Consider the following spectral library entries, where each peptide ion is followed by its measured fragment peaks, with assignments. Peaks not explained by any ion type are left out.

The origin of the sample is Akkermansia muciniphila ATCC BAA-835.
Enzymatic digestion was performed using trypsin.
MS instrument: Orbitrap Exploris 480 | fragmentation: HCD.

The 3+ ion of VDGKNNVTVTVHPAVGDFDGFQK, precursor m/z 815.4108
110.0712 58 imm H
120.0807 13 imm F
129.1021 34 y1-H2O
147.1126 11 y1
169.0969 10 internal PA
186.1236 22 internal GK
258.1439 9 y2-NH3
275.1716 8 y2
479.2623 25 y4
505.7669 10 b10-H2O^2
514.2620 9 b5
590.7850 32 y11^2
628.3066 8 b6
632.8358 17 b12^2
650.3091 11 y12-H2O^2
659.3128 16 y12^2
727.3734 12 b7
741.3589 16 y6
744.0465 23 y21^3
759.3669 8 y14^2
782.3913 15 y22^3
809.4160 15 parent-H2O^3
809.7400 20 parent-NH3^3
859.4316 29 y16^2
908.9655 11 y17^2
913.3966 21 y8
927.4883 7 b9
965.9871 13 y18^2
1010.5266 6 b10-H2O
1012.0087 7 b20^2
1012.4774 22 y9
1023.0099 27 y19^2
1028.5339 8 b10
1083.5110 16 y10
1109.5922 7 b11-H2O
1127.6045 15 b11
1180.5637 100 y11
1264.6697 11 b12
1317.6262 14 y12
Conf.: 99%